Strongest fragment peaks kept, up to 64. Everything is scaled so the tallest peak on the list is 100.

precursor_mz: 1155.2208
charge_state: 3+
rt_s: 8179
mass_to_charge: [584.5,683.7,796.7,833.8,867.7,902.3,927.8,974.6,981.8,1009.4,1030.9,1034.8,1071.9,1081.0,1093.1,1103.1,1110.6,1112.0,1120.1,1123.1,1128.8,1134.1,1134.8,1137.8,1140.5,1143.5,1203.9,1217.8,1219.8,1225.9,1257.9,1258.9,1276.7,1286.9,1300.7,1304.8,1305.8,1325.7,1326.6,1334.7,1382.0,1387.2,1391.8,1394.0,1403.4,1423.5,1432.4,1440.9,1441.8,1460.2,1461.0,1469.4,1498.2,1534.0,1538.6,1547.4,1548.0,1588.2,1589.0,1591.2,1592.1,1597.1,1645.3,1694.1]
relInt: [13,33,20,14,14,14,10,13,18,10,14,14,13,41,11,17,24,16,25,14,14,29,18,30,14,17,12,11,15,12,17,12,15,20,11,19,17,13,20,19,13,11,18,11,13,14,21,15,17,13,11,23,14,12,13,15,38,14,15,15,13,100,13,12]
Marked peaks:
m/z 584.5: y6
m/z 683.7: y7 +V
m/z 796.7: y8 +I
m/z 867.7: y9 +A
m/z 981.8: y10 +N
m/z 1257.9: y12 +FE
m/z 1534.0: y14 +FE
m/z 1591.2: y15 +G
m/z 1081.0: y21++
m/z 1304.8: b11
m/z 1334.7: b24++
m/z 1440.9: b26++ +IV
m/z 1469.4: b27++ +G
m/z 1547.4: b29++ +GV
m/z 1597.1: b30++ +V
m/z 1258.9: y12 isotope
m/z 1305.8: b11 isotope
m/z 1592.1: y15 isotope
Likeliest peptide: (cam)-GQYGDVHIEFTPNETGAGFEFENAIVGGVVPR, 45% / GQYGD(cam)VHIEFTPNETGAGFEFENAIVGGVVPR, 10% / GQYGDVH(cam)IEFTPNETGAGFEFENAIVGGVVPR, 5% / other, 40%
The fragments leave the site open.

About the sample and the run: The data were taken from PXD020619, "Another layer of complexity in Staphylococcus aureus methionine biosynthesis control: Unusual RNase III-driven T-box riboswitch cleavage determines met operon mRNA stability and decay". The sample under study is from Staphylococcus aureus subsp. aureus str. Newman. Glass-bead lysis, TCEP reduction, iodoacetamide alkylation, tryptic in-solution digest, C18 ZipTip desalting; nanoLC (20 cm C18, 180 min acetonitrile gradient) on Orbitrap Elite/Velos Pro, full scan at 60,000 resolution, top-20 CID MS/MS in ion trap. The sample: strain: Newman; material: cells; medium: chemically defined medium without methionine; treatment: methionine addition after methionine deprivation; dose: 10 mM methionine; time: 60 min after methionine addition; method: Orbitrap Elite, label-free. Digest: trypsin. Fragmented using CID. Fragment masses are of low resolution, good to about 0.5 m/z.